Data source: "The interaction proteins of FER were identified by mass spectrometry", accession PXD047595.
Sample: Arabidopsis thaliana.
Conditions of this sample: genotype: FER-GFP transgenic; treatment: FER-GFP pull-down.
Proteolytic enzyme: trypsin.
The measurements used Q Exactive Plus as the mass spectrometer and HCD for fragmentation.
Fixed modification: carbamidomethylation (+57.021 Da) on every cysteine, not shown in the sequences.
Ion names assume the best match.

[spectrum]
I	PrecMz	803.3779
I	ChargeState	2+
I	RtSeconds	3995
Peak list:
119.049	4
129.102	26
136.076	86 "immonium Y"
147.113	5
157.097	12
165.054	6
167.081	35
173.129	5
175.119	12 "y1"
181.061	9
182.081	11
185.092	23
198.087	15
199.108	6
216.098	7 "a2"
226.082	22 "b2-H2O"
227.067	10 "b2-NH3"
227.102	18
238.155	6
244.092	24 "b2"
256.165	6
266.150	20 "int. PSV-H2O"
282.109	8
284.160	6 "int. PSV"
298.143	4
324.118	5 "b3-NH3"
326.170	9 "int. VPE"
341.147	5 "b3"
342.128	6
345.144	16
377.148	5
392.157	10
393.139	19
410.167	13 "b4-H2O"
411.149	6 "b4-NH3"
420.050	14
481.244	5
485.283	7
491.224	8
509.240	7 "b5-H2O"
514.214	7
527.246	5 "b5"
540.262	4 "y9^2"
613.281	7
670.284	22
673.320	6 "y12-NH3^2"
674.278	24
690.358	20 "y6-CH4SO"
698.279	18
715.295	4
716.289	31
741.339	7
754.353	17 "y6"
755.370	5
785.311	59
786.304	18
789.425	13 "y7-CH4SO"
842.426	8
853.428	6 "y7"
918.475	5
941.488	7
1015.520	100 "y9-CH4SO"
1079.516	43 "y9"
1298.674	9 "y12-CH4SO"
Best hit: QDPSVPEVPYM(ox)TAR, 70% / other, 30%